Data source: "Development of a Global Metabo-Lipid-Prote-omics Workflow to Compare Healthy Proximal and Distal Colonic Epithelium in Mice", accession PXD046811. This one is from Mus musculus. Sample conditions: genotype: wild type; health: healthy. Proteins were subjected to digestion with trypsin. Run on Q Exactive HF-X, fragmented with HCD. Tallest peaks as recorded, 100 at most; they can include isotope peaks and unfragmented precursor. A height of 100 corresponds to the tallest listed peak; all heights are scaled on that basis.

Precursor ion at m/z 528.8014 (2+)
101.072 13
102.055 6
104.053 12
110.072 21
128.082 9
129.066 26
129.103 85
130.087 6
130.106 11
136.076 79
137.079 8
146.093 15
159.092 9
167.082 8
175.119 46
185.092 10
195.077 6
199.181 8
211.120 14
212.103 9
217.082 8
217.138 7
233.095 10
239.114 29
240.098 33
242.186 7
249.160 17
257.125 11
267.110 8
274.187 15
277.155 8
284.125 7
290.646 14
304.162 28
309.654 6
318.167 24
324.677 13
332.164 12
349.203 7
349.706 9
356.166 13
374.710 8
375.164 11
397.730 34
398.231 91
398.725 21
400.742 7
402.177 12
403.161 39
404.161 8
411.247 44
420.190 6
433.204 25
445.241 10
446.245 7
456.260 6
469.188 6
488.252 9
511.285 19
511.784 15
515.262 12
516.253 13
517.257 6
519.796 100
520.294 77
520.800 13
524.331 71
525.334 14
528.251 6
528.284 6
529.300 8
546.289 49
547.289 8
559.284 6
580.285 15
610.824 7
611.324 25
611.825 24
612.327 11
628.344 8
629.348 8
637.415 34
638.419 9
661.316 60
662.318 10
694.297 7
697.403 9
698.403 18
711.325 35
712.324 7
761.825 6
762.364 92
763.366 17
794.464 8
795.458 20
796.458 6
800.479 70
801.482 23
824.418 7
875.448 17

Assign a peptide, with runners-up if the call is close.
1. QQYILHVR (confidence 0.99)

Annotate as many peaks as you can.
101.072 is a1, 110.072 is immonium H, 136.076 is immonium Y, 137.079 is immonium Y M+1, 175.119 is y1, 239.114 is b2-H2O, 240.098 is b2-NH3, 257.125 is b2, 274.187 is y2, 400.742 is y6(2+), 402.177 is b3-H2O, 403.161 is b3-NH3, 404.161 is b3-NH3 M+1, 411.247 is y3, 420.190 is b3, 456.260 is y7-NH3(2+), 515.262 is b4-H2O, 519.796 is parent-H2O(2+), 520.294 is parent-H2O(2+) M+1, 520.800 is parent-H2O(2+) M+2, 524.331 is y4, 525.334 is y4 M+1, 628.344 is b5-H2O, 637.415 is y5, 638.419 is y5 M+1, 800.479 is y6, 801.482 is y6 M+1
Probable co-eluting peptide: NKHEAMITDLEER (3+, m/z 529.26): 304.162 is y2, 433.204 is y3, 546.289 is y4, 580.285 is b5, 661.316 is y5, 711.325 is b6, 762.364 is y6, 875.448 is y7